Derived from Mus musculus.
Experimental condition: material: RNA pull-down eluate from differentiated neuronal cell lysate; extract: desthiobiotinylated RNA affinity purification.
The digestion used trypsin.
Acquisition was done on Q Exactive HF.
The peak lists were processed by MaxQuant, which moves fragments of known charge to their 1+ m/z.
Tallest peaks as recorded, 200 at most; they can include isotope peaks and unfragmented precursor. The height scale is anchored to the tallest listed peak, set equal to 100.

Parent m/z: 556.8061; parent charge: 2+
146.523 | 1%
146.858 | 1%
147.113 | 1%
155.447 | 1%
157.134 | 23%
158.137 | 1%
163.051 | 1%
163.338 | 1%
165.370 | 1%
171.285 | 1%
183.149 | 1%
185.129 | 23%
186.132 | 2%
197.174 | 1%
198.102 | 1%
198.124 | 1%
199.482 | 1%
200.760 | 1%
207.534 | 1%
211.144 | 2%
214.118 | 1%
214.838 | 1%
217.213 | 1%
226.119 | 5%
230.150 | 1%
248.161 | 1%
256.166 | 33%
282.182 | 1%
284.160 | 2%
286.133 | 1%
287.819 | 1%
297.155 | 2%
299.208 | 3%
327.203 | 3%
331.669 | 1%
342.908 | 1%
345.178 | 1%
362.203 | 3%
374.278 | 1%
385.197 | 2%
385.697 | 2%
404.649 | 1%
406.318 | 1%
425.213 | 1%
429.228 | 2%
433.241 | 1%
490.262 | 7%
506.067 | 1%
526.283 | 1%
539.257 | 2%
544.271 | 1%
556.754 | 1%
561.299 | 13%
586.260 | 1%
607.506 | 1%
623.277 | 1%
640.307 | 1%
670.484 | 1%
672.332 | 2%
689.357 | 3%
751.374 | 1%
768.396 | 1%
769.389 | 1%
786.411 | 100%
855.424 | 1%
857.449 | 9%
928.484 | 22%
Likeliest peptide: AIAAPQAGANTK
How sure: very strong
Calculated mass: 1111.5986 Da
Precursor error: -0.8 ppm
Intensity explained: 93%
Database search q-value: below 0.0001
Protein's organism: Mus musculus
Neutral mass: 1111.598 Da
Stretches of unproven order: A1-I2
Peaks accounted for:
m/z 147.113: y1
m/z 248.161: y2
m/z 362.203: y3
m/z 433.241: y4
m/z 490.262: y5
m/z 561.299: y6
m/z 689.357: y7
m/z 786.411: y8
m/z 857.449: y9
m/z 429.228: y9++
m/z 928.484: y10
m/z 185.129: b2
m/z 256.166: b3
m/z 327.203: b4
m/z 230.150: y2-H2O
m/z 544.271: y6-NH3
m/z 672.332: y7-NH3
m/z 768.396: y8-H2O
m/z 769.389: y8-NH3
m/z 385.197: y8-NH3++
m/z 157.134: a2
m/z 299.208: a4
m/z 198.124: internal PQ-CO
m/z 226.119: internal PQ
m/z 297.155: internal APQ
m/z 425.213: internal PQAGA
m/z 539.257: internal PQAGAN
m/z 158.137: a2 13C
m/z 186.132: b2 13C